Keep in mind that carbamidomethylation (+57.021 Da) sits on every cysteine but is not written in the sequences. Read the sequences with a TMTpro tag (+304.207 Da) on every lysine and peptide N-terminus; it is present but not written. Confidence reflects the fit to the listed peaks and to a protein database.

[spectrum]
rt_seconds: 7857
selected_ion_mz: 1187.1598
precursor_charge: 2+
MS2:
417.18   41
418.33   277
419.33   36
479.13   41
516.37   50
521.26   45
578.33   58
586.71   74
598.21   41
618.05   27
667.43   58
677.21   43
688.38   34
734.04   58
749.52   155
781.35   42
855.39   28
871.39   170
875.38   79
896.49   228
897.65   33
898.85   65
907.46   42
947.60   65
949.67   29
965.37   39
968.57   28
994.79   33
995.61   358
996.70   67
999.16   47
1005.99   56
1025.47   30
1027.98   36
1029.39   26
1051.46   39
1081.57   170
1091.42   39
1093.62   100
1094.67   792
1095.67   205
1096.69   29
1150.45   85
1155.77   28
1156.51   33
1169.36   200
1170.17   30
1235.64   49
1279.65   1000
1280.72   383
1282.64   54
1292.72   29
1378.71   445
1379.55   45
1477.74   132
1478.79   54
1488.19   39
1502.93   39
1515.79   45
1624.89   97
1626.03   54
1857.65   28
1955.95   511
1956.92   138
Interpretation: LPAYFVVPTPLPEENVQR (prob. 98%)
Modifications: only the fixed ones
Molecular formula: C105[13C]7H174N24[15N]2O30
Calculated mass: 2372.3065 Da
Mass error: -0.6 ppm
Intensity explained: 74%
Backbone bonds with an ion: 8 of 17
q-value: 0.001
Protein match: Myotubularin-related protein 12 (MTMR12, Q9C0I1)
Species: Homo sapiens
Measured neutral mass: 2372.305 Da
Stretches of unproven order: P2-Y4, P8-T9, P10-L11, P12-E14, N15-R18
Explained peaks: 418.33: b(1); 419.33: b(1) iso1; 516.37: y(4); 749.52: b(4); 871.39: y(7); 896.49: b(5); 897.65: b(5) iso1; 995.61: b(6); 996.70: b(6) iso1; 1081.57: y(9); 1094.67: b(7); 1095.67: b(7) iso1; 1279.65: y(11); 1280.72: y(11) iso1; 1292.72: b(9); 1378.71: y(12); 1379.55: y(12) iso1; 1477.74: y(13); 1478.79: y(13) iso1; 1502.93: b(11); 1624.89: y(14); 1626.03: y(14) iso1; 1955.95: y(17); 1956.92: y(17) iso1

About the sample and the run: The analysed material came from Homo sapiens. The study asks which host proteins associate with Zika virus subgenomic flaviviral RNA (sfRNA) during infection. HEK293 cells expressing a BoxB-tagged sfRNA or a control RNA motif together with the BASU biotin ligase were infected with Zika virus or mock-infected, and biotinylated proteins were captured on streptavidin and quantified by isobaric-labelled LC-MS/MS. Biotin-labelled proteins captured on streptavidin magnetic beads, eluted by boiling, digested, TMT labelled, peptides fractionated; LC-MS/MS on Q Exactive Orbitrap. Sample details: strain: HEK293; material: streptavidin pulldown of cell lysate; extract: biotinylated proteins (BASU proximity labelling, streptavidin enrichment); mixed conditions: ZIKV sfRNA-BoxB or control RNA motif, Zika virus or mock infection. The proteins underwent trypsin digestion. Instrument: Q Exactive HF; fragmentation: CID. Fragment m/z values are accurate only to about 0.5.